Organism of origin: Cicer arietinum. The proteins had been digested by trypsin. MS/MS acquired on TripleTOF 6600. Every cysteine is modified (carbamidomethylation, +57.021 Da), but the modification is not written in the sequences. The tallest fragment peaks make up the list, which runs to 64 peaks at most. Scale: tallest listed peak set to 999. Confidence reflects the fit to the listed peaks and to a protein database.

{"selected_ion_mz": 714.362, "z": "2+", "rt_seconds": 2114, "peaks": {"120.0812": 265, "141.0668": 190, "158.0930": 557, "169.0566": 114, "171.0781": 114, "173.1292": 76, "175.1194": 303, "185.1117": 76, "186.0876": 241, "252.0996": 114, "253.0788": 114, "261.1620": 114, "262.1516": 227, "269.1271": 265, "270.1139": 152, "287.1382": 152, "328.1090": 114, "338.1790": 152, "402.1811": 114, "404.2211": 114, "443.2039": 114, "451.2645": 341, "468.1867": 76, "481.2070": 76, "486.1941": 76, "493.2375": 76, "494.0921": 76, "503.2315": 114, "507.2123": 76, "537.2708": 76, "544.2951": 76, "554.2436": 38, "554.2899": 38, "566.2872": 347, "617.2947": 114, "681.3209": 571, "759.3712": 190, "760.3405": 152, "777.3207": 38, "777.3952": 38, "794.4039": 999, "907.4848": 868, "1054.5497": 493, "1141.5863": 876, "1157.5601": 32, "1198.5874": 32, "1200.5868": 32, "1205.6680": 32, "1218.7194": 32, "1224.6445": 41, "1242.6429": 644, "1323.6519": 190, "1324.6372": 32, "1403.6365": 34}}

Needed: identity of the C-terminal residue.
Arginine (R).

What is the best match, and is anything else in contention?
NATSFLLDDIYR
Reliability: secure, 99%

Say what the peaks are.
120.0812	immonium F
158.0930	a2
175.1194	y1
186.0876	b2
269.1271	b3-H2O
287.1382	b3
338.1790	y2
451.2645	y3
503.2315	b5-H2O
566.2872	y4
617.2947	b6-NH3
681.3209	y5
794.4039	y6
907.4848	y7
1054.5497	y8
1141.5863	y9
1224.6445	y10-H2O
1242.6429	y10

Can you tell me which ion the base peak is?
The peak at m/z 794.4039 is the ion y6, which here means the last 6 residues (LDDIYR), charge 1+.

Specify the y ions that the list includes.
y1, y2, y3, y4, y5, y6, y7, y8, y9 and y10.